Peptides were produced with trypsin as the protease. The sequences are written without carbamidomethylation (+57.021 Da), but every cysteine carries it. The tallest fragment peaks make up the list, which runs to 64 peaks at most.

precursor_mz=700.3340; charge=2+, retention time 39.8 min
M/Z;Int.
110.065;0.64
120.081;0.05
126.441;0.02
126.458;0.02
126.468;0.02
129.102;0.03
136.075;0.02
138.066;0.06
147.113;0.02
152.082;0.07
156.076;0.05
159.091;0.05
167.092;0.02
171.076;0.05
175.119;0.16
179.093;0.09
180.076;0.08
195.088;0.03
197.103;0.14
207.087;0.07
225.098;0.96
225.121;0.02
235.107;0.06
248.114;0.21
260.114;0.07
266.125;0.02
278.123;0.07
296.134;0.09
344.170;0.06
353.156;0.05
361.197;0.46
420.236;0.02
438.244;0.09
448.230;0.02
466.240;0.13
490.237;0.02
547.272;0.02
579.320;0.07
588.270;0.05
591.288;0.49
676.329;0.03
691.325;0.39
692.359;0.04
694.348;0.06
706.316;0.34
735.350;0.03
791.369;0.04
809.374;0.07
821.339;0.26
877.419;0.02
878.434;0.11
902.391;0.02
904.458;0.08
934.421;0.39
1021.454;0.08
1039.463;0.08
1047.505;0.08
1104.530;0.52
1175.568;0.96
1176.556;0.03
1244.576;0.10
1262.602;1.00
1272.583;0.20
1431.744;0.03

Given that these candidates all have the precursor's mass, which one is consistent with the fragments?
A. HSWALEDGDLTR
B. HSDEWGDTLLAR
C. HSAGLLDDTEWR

C.

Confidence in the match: 99%
Fragment assignments: 175.119 = y1; 361.197 = y2; 490.237 = y3; 591.288 = y4; 706.316 = y5; 821.339 = y6; 934.421 = y7; 1047.505 = y8; 1104.530 = y9; 1175.568 = y10; 1262.602 = y11; 225.098 = b2; 296.134 = b3; 353.156 = b4; 466.240 = b5; 579.320 = b6; 694.348 = b7; 809.374 = b8; 1039.463 = b10; 344.170 = y2-NH3; 1244.576 = y11-H2O; 207.087 = b2-H2O; 278.123 = b3-H2O; 448.230 = b5-H2O; 676.329 = b7-H2O; 791.369 = b8-H2O; 1021.454 = b10-H2O; 197.103 = a2; 438.244 = a5; 691.325 = p-H2O^2; 159.091 = Imm-W